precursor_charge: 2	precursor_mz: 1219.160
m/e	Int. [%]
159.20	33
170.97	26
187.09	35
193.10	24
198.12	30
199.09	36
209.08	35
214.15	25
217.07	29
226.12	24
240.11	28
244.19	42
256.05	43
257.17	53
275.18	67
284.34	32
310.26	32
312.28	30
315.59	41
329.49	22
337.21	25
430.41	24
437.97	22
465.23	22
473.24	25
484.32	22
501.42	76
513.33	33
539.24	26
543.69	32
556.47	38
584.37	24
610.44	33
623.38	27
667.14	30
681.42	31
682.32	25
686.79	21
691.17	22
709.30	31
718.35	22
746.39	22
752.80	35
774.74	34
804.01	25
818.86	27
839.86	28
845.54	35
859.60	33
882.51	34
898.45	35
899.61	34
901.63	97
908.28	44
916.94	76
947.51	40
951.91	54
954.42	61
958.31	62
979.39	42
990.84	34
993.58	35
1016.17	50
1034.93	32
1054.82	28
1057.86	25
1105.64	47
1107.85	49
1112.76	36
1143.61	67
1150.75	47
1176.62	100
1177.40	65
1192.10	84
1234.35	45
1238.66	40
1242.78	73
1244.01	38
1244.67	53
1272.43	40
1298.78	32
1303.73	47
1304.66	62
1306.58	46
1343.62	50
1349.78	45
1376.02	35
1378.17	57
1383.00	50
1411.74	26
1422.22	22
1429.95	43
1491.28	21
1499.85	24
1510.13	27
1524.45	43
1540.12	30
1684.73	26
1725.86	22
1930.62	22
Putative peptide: unassigned
Observed mass: 2436.305 Da

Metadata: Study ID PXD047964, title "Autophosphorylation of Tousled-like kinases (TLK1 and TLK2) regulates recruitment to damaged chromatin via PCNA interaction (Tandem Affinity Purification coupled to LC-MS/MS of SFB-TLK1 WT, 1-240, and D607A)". The sample derives from Homo sapiens. The sample: strain: HEK293T; material: cells; treatment: tandem affinity purification with SFB-TLK1 bait; extract: streptavidin and S-protein affinity purified complexes. The digesting enzyme was trypsin. For these measurements the instrument was Orbitrap Fusion Lumos. Fragment m/z values are accurate only to about 0.5.